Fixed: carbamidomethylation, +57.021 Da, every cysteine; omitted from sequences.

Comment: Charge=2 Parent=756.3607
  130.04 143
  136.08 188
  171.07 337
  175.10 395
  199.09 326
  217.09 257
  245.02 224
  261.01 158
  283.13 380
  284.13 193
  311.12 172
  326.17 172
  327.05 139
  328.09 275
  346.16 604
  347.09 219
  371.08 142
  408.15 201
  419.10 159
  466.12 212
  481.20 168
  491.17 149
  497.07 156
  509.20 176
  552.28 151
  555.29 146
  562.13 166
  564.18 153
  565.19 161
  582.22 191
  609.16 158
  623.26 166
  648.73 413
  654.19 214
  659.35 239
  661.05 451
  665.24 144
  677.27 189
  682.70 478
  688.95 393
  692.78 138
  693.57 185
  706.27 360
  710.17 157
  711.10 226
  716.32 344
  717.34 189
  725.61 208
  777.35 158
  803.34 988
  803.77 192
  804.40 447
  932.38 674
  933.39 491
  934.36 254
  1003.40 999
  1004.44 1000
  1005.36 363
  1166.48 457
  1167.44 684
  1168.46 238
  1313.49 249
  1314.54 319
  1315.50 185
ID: TPFYAESGGQIADR - very strong, 99%
Chemical formula: C66H98N18O23 | Source protein: Alanine--tRNA ligase (alaS, Q10VG8) | Residues: 493-506 | Taxon: Trichodesmium erythraeum | Observed mass: 1510.707 Da
Annotated peaks:
  130.04 143 ?
  136.08 188 imm(Y)
  171.07 337 a2
  175.10 395 y1
  199.09 326 b2
  217.09 257 ?
  245.02 224 ?
  261.01 158 ?
  283.13 380 ?
  284.13 193 ?
  311.12 172 ?
  326.17 172 ?
  327.05 139 ?
  328.09 275 b3-H2O
  346.16 604 b3
  347.09 219 ?
  371.08 142 ?
  408.15 201 ?
  419.10 159 ?
  466.12 212 ?
  481.20 168 a4
  491.17 149 b4-H2O
  497.07 156 ?
  509.20 176 b4
  552.28 151 a5
  555.29 146 ?
  562.13 166 b5-H2O
  564.18 153 ?
  565.19 161 ?
  582.22 191 ?
  609.16 158 ?
  623.26 166 ?
  648.73 413 ?
  654.19 214 ?
  659.35 239 y6
  661.05 451 ?
  665.24 144 ?
  677.27 189 ?
  682.70 478 ?
  688.95 393 ?
  692.78 138 ?
  693.57 185 ?
  706.27 360 y13^2
  710.17 157 ?
  711.10 226 ?
  716.32 344 y7
  717.34 189 y7 M+1
  725.61 208 ?
  777.35 158 ?
  803.34 988 y8
  803.77 192 ?
  804.40 447 ?
  932.38 674 y9
  933.39 491 y9 M+1
  934.36 254 ?
  1003.40 999 y10
  1004.44 1000 ?
  1005.36 363 ?
  1166.48 457 y11
  1167.44 684 ?
  1168.46 238 ?
  1313.49 249 y12
  1314.54 319 ?
  1315.50 185 ?

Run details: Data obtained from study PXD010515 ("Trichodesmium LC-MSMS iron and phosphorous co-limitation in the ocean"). Sampled organism(s): Trichodesmium erythraeum IMS101. The protease here was trypsin. Note that the instrument was Orbitrap Fusion. MS2 resolution: low (0.5 m/z tolerance).